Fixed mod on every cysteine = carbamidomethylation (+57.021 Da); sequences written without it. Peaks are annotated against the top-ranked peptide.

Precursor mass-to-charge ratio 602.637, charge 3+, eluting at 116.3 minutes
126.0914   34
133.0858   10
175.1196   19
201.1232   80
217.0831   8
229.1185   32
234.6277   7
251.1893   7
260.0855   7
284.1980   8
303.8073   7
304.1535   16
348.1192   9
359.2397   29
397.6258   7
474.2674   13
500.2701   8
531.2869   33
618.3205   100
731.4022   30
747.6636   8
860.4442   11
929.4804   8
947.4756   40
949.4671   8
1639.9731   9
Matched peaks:
126.0914: imm. K(ac)-NH3
175.1196: y1
201.1232: a2
217.0831: internal TD
229.1185: b2
260.0855: internal SGD
284.1980: internal LK[Acetyl]
348.1192: internal MTD
359.2397: y3
474.2674: y4
500.2701: internal TDLK[Acetyl]
531.2869: y5
618.3205: y6
731.4022: y7
860.4442: y8
929.4804: y9-H2O
947.4756: y9
Proposed peptide: DLMTDLK[Acetyl]SEISGDLAR, 99%
Chemical formula: C75H128N20O29S
Monoisotopic mass: 1804.8877 Da
Intensity explained: 86%
Bonds covered: 9 of 15
Organism: Homo sapiens

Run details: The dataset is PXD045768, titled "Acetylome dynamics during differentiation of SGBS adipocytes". Origin (species): Homo sapiens. Sample details: strain: SGBS; material: differentiating adipocytes (cells); treatment: adipogenic differentiation; extract: acetyl-lysine immunoaffinity enriched peptides. The proteins underwent trypsin digestion. Acquired on Q Exactive HF.